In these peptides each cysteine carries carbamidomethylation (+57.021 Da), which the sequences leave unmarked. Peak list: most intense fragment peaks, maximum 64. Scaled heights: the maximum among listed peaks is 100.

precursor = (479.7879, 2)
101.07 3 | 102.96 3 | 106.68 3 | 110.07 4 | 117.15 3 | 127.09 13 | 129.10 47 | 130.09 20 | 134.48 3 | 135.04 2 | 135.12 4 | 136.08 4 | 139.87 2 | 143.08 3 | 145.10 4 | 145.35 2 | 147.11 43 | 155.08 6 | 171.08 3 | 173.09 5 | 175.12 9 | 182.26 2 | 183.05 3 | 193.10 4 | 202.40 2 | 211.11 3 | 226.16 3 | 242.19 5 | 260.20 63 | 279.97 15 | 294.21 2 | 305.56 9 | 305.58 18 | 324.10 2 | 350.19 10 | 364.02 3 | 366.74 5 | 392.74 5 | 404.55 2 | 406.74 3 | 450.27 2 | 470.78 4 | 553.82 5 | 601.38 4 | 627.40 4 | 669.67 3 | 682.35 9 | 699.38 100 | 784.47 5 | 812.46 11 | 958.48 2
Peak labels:
m/z 147.11: y1 +K
m/z 260.20: y2 +I
m/z 699.38: b7
m/z 350.19: b7^2
m/z 812.46: b8 +I
m/z 406.74: b8^2
m/z 129.10: y1-18
m/z 130.09: y1-17
m/z 242.19: y2-18
m/z 682.35: b7-17
m/z 784.47: a8
m/z 470.78: prec-18^2
Plausible peptides:
- DSGRIVAIK: uncertain, 60%
Observed mass: 957.561 Da

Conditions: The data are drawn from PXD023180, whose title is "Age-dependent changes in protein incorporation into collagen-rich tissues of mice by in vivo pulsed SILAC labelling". The sample is from Mus musculus. Recorded for this sample: treatment: pulsed SILAC heavy lysine diet. Proteolytic enzyme: trypsin. MS/MS fragmentation: HCD.